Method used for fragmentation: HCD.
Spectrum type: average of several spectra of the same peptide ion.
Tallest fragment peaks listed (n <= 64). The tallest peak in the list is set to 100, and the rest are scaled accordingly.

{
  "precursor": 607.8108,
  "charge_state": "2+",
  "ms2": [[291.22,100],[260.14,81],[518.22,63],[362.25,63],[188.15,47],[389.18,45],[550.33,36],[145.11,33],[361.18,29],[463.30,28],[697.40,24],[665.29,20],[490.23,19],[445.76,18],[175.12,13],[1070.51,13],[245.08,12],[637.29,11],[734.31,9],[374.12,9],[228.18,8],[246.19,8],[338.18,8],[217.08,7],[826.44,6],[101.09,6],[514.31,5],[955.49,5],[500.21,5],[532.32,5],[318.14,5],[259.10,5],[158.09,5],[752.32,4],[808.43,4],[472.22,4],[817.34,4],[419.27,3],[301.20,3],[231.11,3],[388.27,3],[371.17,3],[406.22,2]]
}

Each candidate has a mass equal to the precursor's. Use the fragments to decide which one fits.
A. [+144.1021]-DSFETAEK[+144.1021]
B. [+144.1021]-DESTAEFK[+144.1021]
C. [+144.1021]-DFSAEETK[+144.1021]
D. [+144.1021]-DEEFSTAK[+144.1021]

Best fit: D

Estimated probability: 0.99
Peak annotations: intact tag = 145.11, int(EE) = 259.10, b1 = 260.14, y1 = 291.22, a2 = 361.18, y2 = 362.25, b2-H2O = 371.17, b2 = 389.18, y3 = 463.30, a3 = 490.23, b3-H2O = 500.21, b3 = 518.22, y4-H2O = 532.32, y4 = 550.33, a4 = 637.29, b4 = 665.29, y5 = 697.40, b5-H2O = 734.31, b5 = 752.32, y6-H2O = 808.43, y6 = 826.44, y7 = 955.49